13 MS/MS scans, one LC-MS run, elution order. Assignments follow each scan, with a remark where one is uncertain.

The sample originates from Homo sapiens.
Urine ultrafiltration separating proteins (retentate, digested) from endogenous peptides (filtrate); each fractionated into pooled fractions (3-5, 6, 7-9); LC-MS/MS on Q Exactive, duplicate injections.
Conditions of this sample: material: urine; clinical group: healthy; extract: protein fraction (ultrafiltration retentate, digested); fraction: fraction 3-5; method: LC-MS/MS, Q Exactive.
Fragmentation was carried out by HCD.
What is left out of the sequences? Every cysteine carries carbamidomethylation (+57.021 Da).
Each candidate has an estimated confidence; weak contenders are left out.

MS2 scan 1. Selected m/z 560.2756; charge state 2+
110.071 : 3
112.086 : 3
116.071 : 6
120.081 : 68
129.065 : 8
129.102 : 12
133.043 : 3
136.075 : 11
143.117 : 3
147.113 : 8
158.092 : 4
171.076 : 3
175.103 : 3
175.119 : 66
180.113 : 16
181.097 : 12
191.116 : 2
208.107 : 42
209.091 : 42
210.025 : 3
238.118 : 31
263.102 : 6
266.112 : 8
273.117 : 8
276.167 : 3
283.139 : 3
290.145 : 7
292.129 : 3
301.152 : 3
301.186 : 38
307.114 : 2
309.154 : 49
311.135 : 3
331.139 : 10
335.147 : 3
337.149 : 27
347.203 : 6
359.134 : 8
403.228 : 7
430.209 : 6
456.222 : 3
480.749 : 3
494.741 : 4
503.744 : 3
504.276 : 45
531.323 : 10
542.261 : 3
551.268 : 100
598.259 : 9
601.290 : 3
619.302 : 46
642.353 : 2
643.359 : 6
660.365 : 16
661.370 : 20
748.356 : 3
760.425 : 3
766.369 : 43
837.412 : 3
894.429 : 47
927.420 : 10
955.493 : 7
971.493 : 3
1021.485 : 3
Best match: QPGAFDTLDR, probability 99%
Molecular formula: C48H74N14O17
Calculated monoisotopic mass: 1118.5356 Da
Organism: Homo sapiens
Order taken from the database: Q1-P2
Fragment assignments: 112.09 is R-NH3 immonium; 120.08 is F immonium; 129.07 is int(GA); 158.09 is y1-NH3; 175.12 is y1; 208.11 is b2-H2O; 209.09 is b2-NH3; 263.10 is int(FD); 266.11 is b3-NH3; 273.12 is y2-NH3; 283.14 is b3; 290.15 is y2; 301.15 is y5-H2O^2+; 337.15 is b4-NH3; 403.23 is y3; 504.28 is y4; 551.27 is precursor-H2O^2+; 598.26 is b6-H2O; 601.29 is y5-H2O; 619.30 is y5; 748.36 is y6-H2O; 766.37 is y6; 837.41 is y7; 894.43 is y8; 927.42 is b9-H2O

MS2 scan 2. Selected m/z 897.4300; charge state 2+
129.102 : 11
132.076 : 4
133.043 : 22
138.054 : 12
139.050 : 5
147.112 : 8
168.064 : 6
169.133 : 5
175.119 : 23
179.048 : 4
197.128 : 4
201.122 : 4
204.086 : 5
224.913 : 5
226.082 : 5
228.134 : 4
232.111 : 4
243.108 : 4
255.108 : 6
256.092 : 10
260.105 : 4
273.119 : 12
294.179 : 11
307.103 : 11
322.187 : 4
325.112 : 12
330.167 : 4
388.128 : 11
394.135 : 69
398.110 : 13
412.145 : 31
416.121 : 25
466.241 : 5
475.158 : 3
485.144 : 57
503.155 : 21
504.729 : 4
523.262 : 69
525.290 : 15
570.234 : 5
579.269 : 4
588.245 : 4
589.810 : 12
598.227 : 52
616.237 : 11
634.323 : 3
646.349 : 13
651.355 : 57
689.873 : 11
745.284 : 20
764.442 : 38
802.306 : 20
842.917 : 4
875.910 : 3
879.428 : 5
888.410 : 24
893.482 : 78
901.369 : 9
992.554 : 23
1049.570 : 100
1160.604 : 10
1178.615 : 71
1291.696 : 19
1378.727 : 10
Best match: [-17.0265]-QGSCSLEGVEIKGGSFR, probability 99%
Molecular formula: C75H120N22O27S
Calculated monoisotopic mass: 1792.8414 Da
Organism: Homo sapiens
Order taken from the database: Q1-S3, G14-S15
Fragment assignments: 133.04 is C(cam) immonium; 175.12 is y1; 201.12 is int(SL); 256.09 is b3; 322.19 is y2; 330.17 is int(SLE); 388.13 is a4; 398.11 is b4-H2O; 416.12 is b4; 466.24 is y4; 475.16 is a5; 485.14 is b5-H2O; 503.16 is b5; 523.26 is y5; 525.29 is y10^2+; 588.25 is a6; 589.81 is y11^2+; 598.23 is b6-H2O; 616.24 is b6; 634.32 is y6-NH3; 646.35 is y12^2+; 651.36 is y6; 689.87 is y13^2+; 745.28 is b7; 764.44 is y7; 802.31 is b8; 888.41 is precursor-H2O^2+; 893.48 is y8; 901.37 is b9; 992.55 is y9; 1049.57 is y10; 1160.60 is y11-H2O; 1178.62 is y11; 1291.70 is y12; 1378.73 is y13

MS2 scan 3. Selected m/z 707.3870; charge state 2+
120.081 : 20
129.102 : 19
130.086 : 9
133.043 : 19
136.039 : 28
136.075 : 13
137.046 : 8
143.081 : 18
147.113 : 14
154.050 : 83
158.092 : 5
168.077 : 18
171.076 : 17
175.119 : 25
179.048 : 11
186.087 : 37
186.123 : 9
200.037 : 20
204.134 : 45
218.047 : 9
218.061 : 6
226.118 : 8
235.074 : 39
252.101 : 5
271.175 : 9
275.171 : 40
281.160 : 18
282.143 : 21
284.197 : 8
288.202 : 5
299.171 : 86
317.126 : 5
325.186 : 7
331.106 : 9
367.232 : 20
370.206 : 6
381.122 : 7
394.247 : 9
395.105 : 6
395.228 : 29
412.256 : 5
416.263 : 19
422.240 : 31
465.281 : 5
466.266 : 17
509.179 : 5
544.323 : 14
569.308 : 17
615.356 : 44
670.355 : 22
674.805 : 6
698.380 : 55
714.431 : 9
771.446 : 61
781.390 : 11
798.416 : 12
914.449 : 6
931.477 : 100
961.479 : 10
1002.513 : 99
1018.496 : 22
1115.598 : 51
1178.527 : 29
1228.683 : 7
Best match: QGLLACGVAQGALR, probability 99%
Molecular formula: C59H104N20O18S
Calculated monoisotopic mass: 1412.7558 Da
Organism: Homo sapiens
Order taken from the database: Q1-G2, G11-A12
Fragment assignments: 133.04 is C(cam) immonium; 158.09 is a2; 168.08 is b2-H2O; 175.12 is y1; 186.09 is b2; 218.06 is int(CG); 271.18 is a3; 281.16 is b3-H2O; 282.14 is b3-NH3; 284.20 is int(GLL); 288.20 is y2; 299.17 is b3; 317.13 is int(CGV); 370.21 is int(QGAL); 394.25 is b4-H2O; 395.23 is b4-NH3; 412.26 is b4; 416.26 is y4; 465.28 is b5-H2O; 466.27 is b5-NH3; 544.32 is y5; 615.36 is y6; 698.38 is precursor-H2O^2+; 714.43 is y7; 771.45 is y8; 914.45 is y9-NH3; 931.48 is y9; 1002.51 is y10; 1115.60 is y11; 1228.68 is y12

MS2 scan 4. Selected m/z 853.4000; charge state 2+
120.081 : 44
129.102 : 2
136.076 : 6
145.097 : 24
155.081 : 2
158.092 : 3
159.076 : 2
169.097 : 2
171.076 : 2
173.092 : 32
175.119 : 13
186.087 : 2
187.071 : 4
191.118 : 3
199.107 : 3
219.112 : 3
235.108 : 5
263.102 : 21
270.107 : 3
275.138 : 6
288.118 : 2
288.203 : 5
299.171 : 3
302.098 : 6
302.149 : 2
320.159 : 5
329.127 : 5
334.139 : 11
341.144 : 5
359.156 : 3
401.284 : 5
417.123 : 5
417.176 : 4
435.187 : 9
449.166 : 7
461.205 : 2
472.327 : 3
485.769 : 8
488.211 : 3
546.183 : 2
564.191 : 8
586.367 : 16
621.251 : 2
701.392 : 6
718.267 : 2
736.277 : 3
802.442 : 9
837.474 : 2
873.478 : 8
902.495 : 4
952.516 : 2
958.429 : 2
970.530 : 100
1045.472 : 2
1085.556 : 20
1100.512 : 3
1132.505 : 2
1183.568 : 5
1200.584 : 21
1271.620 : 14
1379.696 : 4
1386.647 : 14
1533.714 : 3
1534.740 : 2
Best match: TAFDADDPATDNALLR, probability 90%
Molecular formula: C72H112N20O28
Calculated monoisotopic mass: 1704.7955 Da
Organism: Homo sapiens
Order taken from the database: T1-A2
Fragment assignments: 120.08 is F immonium; 145.10 is a2; 155.08 is b2-H2O; 158.09 is y1-NH3; 159.08 is int(DA-CO); 169.10 is int(PA); 173.09 is b2; 175.12 is y1; 186.09 is int(NA); 187.07 is int(DA); 191.12 is int(AF-CO); 219.11 is int(AF); 235.11 is int(FD-CO); 263.10 is int(FD); 270.11 is int(ATD-H2O); 288.12 is int(ATD); 288.20 is y2; 299.17 is int(NAL); 302.10 is int(DAD); 302.15 is b3-H2O; 320.16 is b3; 334.14 is int(AFD); 401.28 is y3; 417.12 is int(DADD); 417.18 is b4-H2O; 435.19 is b4; 449.17 is int(FDAD); 472.33 is y4; 485.77 is y9^2+; 488.21 is b5-H2O; 586.37 is y5; 621.25 is b6; 701.39 is y6; 718.27 is b7-H2O; 736.28 is b7; 802.44 is y7; 873.48 is y8; 952.52 is y9-H2O; 970.53 is y9; 1085.56 is y10; 1200.58 is y11; 1271.62 is y12; 1386.65 is y13; 1533.71 is y14

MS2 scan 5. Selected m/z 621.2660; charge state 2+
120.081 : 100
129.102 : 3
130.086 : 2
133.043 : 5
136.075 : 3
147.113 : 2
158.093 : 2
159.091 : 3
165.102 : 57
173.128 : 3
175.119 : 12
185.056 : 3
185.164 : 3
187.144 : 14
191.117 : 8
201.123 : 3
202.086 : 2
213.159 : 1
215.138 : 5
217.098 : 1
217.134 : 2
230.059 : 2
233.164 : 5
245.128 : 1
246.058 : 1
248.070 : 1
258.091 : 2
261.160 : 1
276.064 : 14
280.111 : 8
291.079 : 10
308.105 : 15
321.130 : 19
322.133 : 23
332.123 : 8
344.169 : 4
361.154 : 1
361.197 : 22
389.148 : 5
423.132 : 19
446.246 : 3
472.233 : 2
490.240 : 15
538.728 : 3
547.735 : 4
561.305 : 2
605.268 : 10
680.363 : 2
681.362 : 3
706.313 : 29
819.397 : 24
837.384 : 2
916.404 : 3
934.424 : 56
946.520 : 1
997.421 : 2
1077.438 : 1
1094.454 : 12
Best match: FCDLTDEWR, probability 99%
Molecular formula: C54H76N14O18S
Calculated monoisotopic mass: 1240.5183 Da
Organism: Homo sapiens
Order taken from the database: none
Fragment assignments: 120.08 is F immonium; 133.04 is C(cam) immonium; 158.09 is y1-NH3; 159.09 is W immonium; 175.12 is y1; 187.14 is int(LT-CO); 215.14 is int(LT); 248.07 is int(CD-CO); 276.06 is int(CD); 280.11 is a2; 308.11 is b2; 344.17 is y2-NH3; 361.20 is y2; 389.15 is int(CDL); 423.13 is b3; 472.23 is y3-H2O; 490.24 is y3; 538.73 is y8-H2O^2+; 547.74 is y8^2+; 605.27 is y4; 706.31 is y5; 819.40 is y6; 934.42 is y7; 1094.45 is y8

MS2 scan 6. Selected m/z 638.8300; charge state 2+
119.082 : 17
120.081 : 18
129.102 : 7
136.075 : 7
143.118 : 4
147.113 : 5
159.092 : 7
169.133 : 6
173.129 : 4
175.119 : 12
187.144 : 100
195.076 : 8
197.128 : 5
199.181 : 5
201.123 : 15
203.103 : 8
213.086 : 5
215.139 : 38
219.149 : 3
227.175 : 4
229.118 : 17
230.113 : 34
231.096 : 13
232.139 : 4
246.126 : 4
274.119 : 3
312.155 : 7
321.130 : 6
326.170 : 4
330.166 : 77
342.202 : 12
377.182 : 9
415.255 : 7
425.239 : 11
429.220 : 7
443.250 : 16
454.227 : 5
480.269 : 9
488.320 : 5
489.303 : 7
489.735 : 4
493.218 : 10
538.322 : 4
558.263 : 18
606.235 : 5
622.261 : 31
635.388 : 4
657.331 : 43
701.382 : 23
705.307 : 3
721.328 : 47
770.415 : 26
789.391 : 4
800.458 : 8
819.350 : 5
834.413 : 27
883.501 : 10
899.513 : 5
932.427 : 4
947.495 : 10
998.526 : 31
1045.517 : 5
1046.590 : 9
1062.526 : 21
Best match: TLDLLVENM[+15.9949]GR, probability 99%
Molecular formula: C53H93N15O19S
Calculated monoisotopic mass: 1275.6493 Da
Organism: Homo sapiens
Order taken from the database: T1-L2, N8-M9
Fragment assignments: 175.12 is y1; 187.14 is a2; 197.13 is b2-H2O; 199.18 is int(LL-CO); 201.12 is int(LD-CO); 215.14 is b2; 227.18 is int(LL); 229.12 is int(LD); 232.14 is y2; 312.16 is b3-H2O; 330.17 is b3; 342.20 is int(LDL); 415.26 is a4; 425.24 is b4-H2O; 429.22 is y4-CH4SO; 443.25 is b4; 493.22 is y4; 538.32 is b5-H2O; 558.26 is y5-CH4SO; 622.26 is y5; 657.33 is y6-CH4SO; 721.33 is y6; 770.42 is y7-CH4SO; 834.41 is y7; 883.50 is y8-CH4SO; 947.50 is y8; 998.53 is y9-CH4SO; 1045.52 is b9; 1062.53 is y9

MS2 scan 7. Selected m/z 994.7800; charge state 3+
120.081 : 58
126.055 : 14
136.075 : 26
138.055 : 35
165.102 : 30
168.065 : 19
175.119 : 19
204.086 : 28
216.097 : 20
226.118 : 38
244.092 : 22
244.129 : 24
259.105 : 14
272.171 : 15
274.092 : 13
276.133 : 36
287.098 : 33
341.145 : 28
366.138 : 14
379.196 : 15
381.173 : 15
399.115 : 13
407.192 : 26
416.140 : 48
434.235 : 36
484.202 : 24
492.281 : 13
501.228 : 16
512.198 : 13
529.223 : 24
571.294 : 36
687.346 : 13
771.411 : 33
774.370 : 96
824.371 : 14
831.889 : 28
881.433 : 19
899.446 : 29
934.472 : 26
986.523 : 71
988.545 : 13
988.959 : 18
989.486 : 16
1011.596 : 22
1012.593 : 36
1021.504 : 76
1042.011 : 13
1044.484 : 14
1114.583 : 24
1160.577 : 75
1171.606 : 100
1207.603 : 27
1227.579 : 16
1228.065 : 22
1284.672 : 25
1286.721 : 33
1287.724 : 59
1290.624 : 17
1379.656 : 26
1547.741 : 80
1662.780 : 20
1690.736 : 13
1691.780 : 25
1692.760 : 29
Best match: N[+0.9840]GNELSDFQTNVDPAGDSVSYSIHSTAR, probability 65%; NGN[+0.9840]ELSDFQTNVDPAGDSVSYSIHSTAR, probability 30%
The doubt is over which residue is modified.
Organism: Homo sapiens
Fragment assignments, taking the likeliest candidate: 120.08 is F immonium; 136.08 is Y immonium; 165.10 is y3-H2O^2+; 175.12 is y1; 216.10 is int(TN); 226.12 is int(PAG); 244.09 is int(NE); 259.11 is a3; 276.13 is int(FQ); 287.10 is b3; 341.15 is int(DPAG); 399.12 is b4-NH3; 416.14 is b4; 434.24 is y4; 501.23 is a5; 512.20 is b5-NH3; 529.22 is b5; 571.29 is y5; 771.41 is y7; 774.37 is y15^2+; 831.89 is y16^2+; 881.43 is y17^2+; 934.47 is y8; 988.96 is y19^2+; 1021.50 is y9; 1044.48 is y20-NH3^2+; 1207.60 is y11; 1379.66 is y13; 1547.74 is y15; 1662.78 is y16

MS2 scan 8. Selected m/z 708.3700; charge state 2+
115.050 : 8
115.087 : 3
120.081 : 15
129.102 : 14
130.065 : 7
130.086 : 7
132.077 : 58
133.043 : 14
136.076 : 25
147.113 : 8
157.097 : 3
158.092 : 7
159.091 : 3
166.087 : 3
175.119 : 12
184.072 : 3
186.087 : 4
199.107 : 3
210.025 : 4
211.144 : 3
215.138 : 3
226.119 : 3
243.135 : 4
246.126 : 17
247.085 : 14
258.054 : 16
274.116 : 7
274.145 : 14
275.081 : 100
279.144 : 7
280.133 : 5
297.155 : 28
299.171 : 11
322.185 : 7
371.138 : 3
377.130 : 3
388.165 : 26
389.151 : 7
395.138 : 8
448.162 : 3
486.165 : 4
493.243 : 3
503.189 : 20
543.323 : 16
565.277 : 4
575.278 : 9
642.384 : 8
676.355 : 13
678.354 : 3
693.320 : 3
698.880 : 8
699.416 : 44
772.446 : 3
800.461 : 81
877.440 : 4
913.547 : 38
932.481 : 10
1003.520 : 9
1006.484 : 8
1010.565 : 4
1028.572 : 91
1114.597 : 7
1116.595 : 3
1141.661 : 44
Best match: NCIDITGVRLPTG, probability 99%
Molecular formula: C59H102N18O20S
Calculated monoisotopic mass: 1414.7238 Da
Organism: Homo sapiens
Order taken from the database: N1-C2, R9-L10, P11-G13
Fragment assignments: 129.10 is int(GV-CO); 133.04 is C(cam) immonium; 157.10 is int(GV); 199.11 is int(PT); 211.14 is int(LP); 215.14 is int(IT); 247.09 is a2; 258.05 is b2-NH3; 274.15 is y3; 275.08 is b2; 371.14 is b3-NH3; 388.17 is b3; 389.15 is int(CID); 486.17 is b4-NH3; 503.19 is b4; 543.32 is y5; 642.38 is y6; 699.42 is y7; 800.46 is y8; 913.55 is y9; 1010.57 is y10-H2O; 1028.57 is y10; 1141.66 is y11

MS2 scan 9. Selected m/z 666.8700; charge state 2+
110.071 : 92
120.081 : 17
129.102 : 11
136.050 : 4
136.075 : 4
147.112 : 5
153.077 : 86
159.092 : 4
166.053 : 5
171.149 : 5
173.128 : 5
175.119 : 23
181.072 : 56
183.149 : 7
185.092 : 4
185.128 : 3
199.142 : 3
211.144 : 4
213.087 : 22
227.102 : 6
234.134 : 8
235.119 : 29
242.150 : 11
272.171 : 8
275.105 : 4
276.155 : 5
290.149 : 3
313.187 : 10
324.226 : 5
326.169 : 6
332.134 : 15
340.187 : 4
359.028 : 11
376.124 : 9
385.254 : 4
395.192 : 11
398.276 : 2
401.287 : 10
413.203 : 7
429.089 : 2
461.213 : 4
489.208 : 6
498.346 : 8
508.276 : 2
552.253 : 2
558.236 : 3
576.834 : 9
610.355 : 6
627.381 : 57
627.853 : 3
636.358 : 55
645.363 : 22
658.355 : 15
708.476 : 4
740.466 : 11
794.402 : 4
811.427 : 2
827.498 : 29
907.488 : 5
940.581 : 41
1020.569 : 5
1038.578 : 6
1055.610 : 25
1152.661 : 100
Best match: [+43.0058]-HPDLSIPELLR, probability 99%
Molecular formula: C59H97N17O18
Calculated monoisotopic mass: 1331.7197 Da
Organism: Homo sapiens
Order taken from the database: P7-E8
Fragment assignments: 110.07 is H immonium; 153.08 is a1; 175.12 is y1; 181.07 is b1; 183.15 is int(IP-CO); 185.09 is int(PD-CO); 211.14 is int(IP); 213.09 is int(PD); 227.10 is int(PE); 326.17 is int(PDL); 340.19 is int(IPE); 401.29 is y3; 413.20 is int(PDLS); 576.83 is y10^2+; 610.36 is y5-NH3; 627.38 is y5; 658.36 is precursor-NH3^2+; 740.47 is y6; 827.50 is y7; 940.58 is y8; 1038.58 is y9-NH3; 1055.61 is y9; 1152.66 is y10

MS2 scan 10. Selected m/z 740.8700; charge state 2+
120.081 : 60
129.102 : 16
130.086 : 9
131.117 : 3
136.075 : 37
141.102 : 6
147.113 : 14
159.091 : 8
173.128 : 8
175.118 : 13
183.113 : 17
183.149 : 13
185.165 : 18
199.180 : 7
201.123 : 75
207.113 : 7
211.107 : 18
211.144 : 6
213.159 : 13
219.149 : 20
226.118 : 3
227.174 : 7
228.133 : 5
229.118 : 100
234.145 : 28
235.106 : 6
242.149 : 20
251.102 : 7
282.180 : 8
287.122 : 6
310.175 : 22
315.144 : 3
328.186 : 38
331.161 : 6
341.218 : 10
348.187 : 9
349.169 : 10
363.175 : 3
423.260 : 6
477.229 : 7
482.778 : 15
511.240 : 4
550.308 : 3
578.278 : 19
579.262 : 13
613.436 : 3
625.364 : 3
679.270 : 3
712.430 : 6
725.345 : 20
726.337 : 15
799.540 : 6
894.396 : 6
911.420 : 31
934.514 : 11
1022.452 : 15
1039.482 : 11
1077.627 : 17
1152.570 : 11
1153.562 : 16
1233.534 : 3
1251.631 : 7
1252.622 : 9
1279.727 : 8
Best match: EVVLQWFTENSK isolated at M+1, probability 45%; EVVLQ[+0.9840]WFTENSK, probability 40%
Either deamidation, or the instrument picked a heavier isotope.
Organism: Homo sapiens
Fragment assignments, taking the likeliest candidate: 120.08 is F immonium; 129.10 is y1-H2O; 130.09 is y1-NH3; 147.11 is y1; 159.09 is W immonium; 185.17 is int(VL-CO); 201.12 is a2; 211.11 is b2-H2O; 213.16 is int(VL); 229.12 is b2; 234.15 is y2; 242.15 is int(LQ); 310.18 is b3-H2O; 315.14 is int(QW); 328.19 is b3; 331.16 is y3-NH3; 341.22 is int(VLQ); 348.19 is y3; 363.18 is y6^2+; 423.26 is b4-H2O; 477.23 is y4; 511.24 is y8-H2O^2+; 578.28 is y5; 725.35 is y6; 894.40 is y7-NH3; 911.42 is y7; 1022.45 is y8-NH3; 1039.48 is y8; 1152.57 is y9; 1251.63 is y10

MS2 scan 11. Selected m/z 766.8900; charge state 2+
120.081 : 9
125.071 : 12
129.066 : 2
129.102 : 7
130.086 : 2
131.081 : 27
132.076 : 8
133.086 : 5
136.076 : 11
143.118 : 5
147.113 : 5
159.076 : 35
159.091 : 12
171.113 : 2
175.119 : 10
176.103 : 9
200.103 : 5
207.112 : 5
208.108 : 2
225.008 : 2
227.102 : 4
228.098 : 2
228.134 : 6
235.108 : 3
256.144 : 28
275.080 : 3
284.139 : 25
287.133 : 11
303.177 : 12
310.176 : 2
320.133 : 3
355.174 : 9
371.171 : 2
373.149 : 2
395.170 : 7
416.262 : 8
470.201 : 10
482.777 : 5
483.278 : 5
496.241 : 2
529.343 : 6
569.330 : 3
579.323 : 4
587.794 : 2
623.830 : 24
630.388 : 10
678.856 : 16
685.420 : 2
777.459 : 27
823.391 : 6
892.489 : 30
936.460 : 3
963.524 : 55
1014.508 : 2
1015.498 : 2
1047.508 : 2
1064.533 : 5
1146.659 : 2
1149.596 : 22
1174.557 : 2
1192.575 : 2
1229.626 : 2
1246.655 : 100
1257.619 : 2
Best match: SAQPWADFTLLGAR, probability 90%
Molecular formula: C70H105N19O20
Calculated monoisotopic mass: 1531.7783 Da
Organism: Homo sapiens
Order taken from the database: S1-A2, G12-A13
Fragment assignments: 120.08 is F immonium; 129.07 is int(GA); 131.08 is a2; 143.12 is int(LG-CO); 159.08 is b2; 159.09 is W immonium; 171.11 is int(LG); 175.12 is y1; 200.10 is int(AQ); 256.14 is int(PW-CO); 284.14 is int(PW); 287.13 is b3; 303.18 is y3; 355.17 is int(PWA); 373.15 is int(WAD); 416.26 is y4; 470.20 is int(PWAD); 529.34 is y5; 623.83 is y11^2+; 630.39 is y6; 678.86 is y12-H2O^2+; 777.46 is y7; 892.49 is y8; 963.52 is y9; 1149.60 is y10; 1229.63 is y11-NH3; 1246.66 is y11

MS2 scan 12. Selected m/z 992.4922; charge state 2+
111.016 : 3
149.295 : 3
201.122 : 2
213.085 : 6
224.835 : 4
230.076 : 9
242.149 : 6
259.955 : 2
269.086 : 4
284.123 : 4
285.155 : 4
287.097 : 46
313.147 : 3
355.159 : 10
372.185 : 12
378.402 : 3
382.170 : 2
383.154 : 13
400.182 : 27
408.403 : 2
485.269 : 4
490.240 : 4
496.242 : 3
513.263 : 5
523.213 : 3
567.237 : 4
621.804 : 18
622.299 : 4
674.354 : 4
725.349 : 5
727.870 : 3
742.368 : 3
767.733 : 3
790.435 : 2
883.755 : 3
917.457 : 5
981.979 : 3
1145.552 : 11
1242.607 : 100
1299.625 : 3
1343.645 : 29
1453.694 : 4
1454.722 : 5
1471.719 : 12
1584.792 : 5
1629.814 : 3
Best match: DNGLLQTPPMGWLAWER, probability 99%
Molecular formula: C90H134N24O25S
Calculated monoisotopic mass: 1982.9673 Da
Organism: Homo sapiens
Order taken from the database: D1-N2, P9-M10, G11-W12, L13-A14, W15-R17
Fragment assignments: 230.08 is b2; 242.15 is int(LQ); 269.09 is b3-H2O; 285.16 is int(NGL); 287.10 is b3; 372.19 is a4; 382.17 is b4-H2O; 383.15 is b4-NH3; 400.18 is b4; 485.27 is a5; 490.24 is y3; 496.24 is b5-NH3; 513.26 is b5; 621.80 is y10^2+; 674.35 is y5; 725.35 is b7-NH3; 742.37 is b7; 917.46 is y7; 1145.55 is y9; 1242.61 is y10; 1343.65 is y11; 1453.69 is y12-H2O; 1471.72 is y12; 1584.79 is y13

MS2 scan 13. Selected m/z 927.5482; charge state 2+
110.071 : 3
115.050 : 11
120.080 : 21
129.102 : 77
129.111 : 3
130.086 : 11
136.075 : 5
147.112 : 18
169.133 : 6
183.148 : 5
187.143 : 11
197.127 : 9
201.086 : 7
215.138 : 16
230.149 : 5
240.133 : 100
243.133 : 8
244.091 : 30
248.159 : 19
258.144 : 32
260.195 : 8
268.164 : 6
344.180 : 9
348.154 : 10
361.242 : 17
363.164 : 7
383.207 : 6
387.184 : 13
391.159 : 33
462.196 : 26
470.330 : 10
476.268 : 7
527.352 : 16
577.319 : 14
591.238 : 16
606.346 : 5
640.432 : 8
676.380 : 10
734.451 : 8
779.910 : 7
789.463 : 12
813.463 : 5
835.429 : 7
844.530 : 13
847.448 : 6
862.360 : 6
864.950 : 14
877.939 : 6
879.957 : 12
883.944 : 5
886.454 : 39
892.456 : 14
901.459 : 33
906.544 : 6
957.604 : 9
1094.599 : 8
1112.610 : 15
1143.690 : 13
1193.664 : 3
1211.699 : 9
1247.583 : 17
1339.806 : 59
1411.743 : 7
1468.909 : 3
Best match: [+43.0058]-TIEKPVWLGFLGPIIK, probability 99%
Molecular formula: C91H144N20O21
Calculated monoisotopic mass: 1853.0815 Da
Organism: Homo sapiens
Order taken from the database: T1-I2, P5-V6, G9-F10, P13-I14
Fragment assignments: 120.08 is F immonium; 129.10 is y1-H2O; 130.09 is y1-NH3; 147.11 is y1; 230.15 is a2; 240.13 is b2-H2O; 258.14 is b2; 260.20 is y2; 268.16 is int(LGP); 383.21 is int(PVW); 387.18 is b3; 470.33 is y4; 527.35 is y5; 640.43 is y6; 734.45 is y13^2+; 844.53 is y8; 957.60 is y9; 1143.69 is y10; 1339.81 is y12